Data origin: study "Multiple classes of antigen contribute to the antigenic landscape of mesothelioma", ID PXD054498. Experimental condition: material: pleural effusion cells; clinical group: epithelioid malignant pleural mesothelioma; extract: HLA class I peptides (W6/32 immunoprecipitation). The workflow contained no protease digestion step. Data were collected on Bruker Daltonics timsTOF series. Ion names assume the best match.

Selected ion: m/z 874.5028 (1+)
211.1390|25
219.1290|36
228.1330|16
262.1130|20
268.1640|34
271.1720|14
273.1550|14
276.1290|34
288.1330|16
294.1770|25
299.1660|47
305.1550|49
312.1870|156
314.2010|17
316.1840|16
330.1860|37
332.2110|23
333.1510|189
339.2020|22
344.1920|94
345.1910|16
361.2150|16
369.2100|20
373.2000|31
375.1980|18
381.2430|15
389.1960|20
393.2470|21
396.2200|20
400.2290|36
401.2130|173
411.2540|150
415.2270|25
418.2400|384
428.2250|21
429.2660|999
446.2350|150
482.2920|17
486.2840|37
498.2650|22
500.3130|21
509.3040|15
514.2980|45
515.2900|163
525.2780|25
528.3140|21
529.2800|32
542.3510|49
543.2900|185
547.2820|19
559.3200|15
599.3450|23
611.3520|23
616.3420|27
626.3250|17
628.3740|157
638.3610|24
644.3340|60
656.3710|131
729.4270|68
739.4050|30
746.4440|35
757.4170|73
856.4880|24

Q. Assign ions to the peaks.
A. 219.1290 (y(2) +TV), 332.2110 (y(3) +I), 429.2660 (y(4) +P), 542.3510 (y(5) +L), 746.4440 (y(7) +FG), 276.1290 (b(3) +GAF), 333.1510 (b(4) +G), 446.2350 (b(5) +L), 543.2900 (b(6) +P), 656.3710 (b(7) +I), 757.4170 (b(8) +T), 314.2010 (y(3)-H2O), 411.2540 (y(4)-H2O), 428.2250 (b(5)-H2O), 525.2780 (b(6)-H2O), 638.3610 (b(7)-H2O), 739.4050 (b(8)-H2O), 305.1550 (a(4)), 418.2400 (a(5)), 515.2900 (a(6)), 628.3740 (a(7)), 729.4270 (a(8)), 856.4880 (prec-H2O), 211.1390 (internal LP), 268.1640 (internal GLP), 294.1770 (internal PIT-H2O), 312.1870 (internal PIT), 381.2430 (internal GLPI), 415.2270 (internal FGLP)

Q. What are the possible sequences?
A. GAFGLPITV
Match confidence: almost certain, 99%

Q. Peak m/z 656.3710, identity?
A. The signal at m/z 656.3710 corresponds to b(7), namely the first 7 residues (GAFGLPI), charge 1+.